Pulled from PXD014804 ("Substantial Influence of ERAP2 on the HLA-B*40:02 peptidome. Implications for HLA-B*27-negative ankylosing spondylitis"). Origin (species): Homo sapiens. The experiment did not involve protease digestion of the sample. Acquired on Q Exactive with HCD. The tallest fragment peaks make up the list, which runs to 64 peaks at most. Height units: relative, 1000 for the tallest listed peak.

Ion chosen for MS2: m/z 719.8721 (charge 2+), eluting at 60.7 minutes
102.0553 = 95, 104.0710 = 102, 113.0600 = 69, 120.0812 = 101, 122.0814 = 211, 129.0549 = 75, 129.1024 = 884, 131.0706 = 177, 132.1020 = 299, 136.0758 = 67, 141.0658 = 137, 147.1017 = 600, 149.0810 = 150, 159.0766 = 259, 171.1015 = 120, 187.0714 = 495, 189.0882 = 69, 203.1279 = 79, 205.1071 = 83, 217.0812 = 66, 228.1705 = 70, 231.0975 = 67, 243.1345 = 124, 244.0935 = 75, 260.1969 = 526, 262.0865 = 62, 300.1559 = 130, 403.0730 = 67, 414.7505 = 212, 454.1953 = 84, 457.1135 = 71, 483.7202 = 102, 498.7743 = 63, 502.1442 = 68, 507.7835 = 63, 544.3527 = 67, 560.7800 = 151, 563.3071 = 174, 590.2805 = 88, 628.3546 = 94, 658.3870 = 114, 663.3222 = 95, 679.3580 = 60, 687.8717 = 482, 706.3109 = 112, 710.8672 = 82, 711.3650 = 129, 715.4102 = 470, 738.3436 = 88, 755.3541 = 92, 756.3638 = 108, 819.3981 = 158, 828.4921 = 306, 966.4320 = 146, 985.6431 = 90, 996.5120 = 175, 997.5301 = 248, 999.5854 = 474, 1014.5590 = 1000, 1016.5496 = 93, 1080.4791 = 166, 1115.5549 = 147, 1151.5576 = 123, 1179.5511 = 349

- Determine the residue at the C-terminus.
  Leucine or isoleucine, written L/I.

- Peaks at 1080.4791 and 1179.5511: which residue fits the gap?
  Observed difference: 99.0720. Matching residue: valine (V). Residue mass: 99.0684.

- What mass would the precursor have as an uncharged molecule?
  1437.730 Da [(m/z − 1.00728) × 2].

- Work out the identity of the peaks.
  y1 +L 132.1020, y2 +K 260.1969, b5 706.3109, b6 +L 819.3981, b7 +M(+15.99) 966.4320, b7(2+) 483.7202, b8 +N 1080.4791, b9 +V 1179.5511, b9(2+) 590.2805, b9-CH4SO 1115.5549, a9 1151.5576, precursor-CH4SO(2+) 687.8717, precursor-H2O(2+) 710.8672, precursor-NH3(2+) 711.3650, imm. E 102.0553, imm. Y 136.0758

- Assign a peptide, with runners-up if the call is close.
  REYQELM(+15.99)NVKL
Match probability: 99%